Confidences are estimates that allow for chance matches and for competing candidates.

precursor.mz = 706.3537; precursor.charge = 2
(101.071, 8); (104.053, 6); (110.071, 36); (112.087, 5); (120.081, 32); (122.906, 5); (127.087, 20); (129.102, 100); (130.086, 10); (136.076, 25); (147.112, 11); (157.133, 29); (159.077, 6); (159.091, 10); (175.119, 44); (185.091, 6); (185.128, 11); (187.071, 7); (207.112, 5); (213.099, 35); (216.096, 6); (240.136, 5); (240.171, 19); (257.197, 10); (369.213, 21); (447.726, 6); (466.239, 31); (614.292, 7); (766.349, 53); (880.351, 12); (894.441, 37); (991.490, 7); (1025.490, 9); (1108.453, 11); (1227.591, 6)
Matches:
* AITTMKGGADSGFR: 90%
Mods: none
Formula: C59H98N18O20S
Precursor mass error: +0.2 ppm
Intensity explained: 48%
Precursor neutral mass: 1410.693 Da
Residues the ladder does not order: A1-I2, G7-D10, S11-F13
Peak assignments: 104.05 imm. M; 112.09 imm. R-NH3; 120.08 imm. F; 157.13 a(2); 159.08 int(AD-CO); 175.12 y(1); 185.13 b(2); 187.07 int(AD); 369.21 b(4)-H2O; 447.73 y(9)²⁺; 466.24 y(4); 614.29 y(12)²⁺; 766.35 y(8); 894.44 y(9); 1025.49 y(10); 1227.59 y(12)

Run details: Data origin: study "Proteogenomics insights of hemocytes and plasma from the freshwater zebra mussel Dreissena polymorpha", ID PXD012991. The sample analysed here came from Dreissena polymorpha. Protease for the digest: trypsin. MS used: Q Exactive.